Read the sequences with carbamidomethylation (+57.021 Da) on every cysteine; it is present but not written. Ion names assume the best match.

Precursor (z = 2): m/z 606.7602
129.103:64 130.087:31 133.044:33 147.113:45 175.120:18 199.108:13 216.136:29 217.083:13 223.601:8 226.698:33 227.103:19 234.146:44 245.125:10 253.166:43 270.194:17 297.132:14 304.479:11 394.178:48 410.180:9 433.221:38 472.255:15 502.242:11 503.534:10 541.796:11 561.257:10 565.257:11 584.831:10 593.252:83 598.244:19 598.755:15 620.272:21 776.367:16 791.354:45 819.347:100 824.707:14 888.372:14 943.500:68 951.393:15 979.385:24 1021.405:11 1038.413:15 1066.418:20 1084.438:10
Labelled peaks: 147.113 = y(1) +K, 234.146 = y(2) +S, 394.178 = y(3) +C, 620.272 = y(5) +PE, 433.221 = b(3) +RFE, 593.252 = b(4) +C, 297.132 = b(4)(2+), 819.347 = b(6) +PE, 410.180 = b(6)(2+), 979.385 = b(7) +C, 1066.418 = b(8) +S, 129.103 = y(1)-18, 130.087 = y(1)-17, 216.136 = y(2)-18, 1038.413 = y(8)-18, 565.257 = a(4), 791.354 = a(6), 598.244 = precursor-17(2+), 199.108 = int PE-28, 227.103 = int PE, 133.044 = Imm-C(cam)
Call: RFECPECSK
Probability: 99%
Modified residues: only the fixed ones; Calculated monoisotopic mass: 1211.5063 Da; Precursor error: -0.4 ppm; Bonds covered: 5 of 8; Protein match: Transcription factor Sp4 (SP4, Q02446); Measured neutral mass: 1211.506 Da; Residues whose order the peaks leave open: R1-E3, P5-E6

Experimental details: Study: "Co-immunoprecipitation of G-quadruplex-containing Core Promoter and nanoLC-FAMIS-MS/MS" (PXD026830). Species of origin: Homo sapiens. Digestion enzyme: trypsin. Acquired on Orbitrap Exploris 480 with HCD.